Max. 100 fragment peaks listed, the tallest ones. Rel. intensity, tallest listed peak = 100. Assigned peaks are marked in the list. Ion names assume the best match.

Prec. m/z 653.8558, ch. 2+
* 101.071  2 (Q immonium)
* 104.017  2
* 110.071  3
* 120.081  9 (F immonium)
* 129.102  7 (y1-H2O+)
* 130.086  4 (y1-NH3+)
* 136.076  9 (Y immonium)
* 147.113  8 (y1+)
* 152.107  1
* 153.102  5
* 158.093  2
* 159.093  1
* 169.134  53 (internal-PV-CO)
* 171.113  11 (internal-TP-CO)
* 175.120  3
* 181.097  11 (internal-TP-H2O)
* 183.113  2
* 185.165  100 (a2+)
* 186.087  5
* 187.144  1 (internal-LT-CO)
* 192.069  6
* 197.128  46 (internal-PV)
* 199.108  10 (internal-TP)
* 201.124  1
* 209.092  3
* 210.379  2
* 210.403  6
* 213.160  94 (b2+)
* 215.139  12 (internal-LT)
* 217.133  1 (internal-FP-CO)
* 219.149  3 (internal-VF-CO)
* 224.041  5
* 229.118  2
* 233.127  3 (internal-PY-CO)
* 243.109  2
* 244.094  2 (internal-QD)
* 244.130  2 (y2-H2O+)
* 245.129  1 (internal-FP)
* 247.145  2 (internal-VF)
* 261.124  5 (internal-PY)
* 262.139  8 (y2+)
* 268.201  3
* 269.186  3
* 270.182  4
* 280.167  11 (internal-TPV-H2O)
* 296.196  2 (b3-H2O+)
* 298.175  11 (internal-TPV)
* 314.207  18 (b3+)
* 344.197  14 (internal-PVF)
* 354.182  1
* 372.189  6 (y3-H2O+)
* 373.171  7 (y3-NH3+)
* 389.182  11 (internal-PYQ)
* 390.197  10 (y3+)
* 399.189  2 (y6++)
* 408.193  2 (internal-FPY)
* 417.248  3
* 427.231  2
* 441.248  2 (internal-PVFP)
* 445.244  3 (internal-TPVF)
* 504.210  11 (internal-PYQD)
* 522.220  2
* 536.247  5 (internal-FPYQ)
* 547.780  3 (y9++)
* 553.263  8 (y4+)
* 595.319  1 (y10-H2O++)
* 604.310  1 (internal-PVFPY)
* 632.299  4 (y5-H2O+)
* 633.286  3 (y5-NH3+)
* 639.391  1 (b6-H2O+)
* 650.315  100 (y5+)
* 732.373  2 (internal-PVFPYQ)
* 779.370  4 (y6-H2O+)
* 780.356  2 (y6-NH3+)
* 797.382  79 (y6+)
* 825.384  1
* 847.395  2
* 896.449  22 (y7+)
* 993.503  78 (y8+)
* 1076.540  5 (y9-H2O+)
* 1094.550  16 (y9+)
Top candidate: VLTPVFPYQDK, very high, 99%
Calculated mass: 1305.6969 Da
Precursor error: +0.1 ppm
Share of listed intensity explained: 92%
Bonds covered: 9 of 10
Protein: Uncharacterized protein YwjB (ywjB, P45862)
Residues: 60-70
Residues the ladder does not order: V1-L2

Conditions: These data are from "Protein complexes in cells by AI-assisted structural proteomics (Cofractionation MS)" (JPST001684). Sample: Bacillus subtilis subsp. subtilis str. 168. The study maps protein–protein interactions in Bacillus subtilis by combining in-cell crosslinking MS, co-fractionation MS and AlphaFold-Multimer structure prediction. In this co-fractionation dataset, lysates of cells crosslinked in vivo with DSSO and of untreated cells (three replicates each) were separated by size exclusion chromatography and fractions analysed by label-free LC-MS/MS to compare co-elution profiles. Conditions of this sample: strain: 168. Digestion was done with trypsin. The measurements were made on Q Exactive.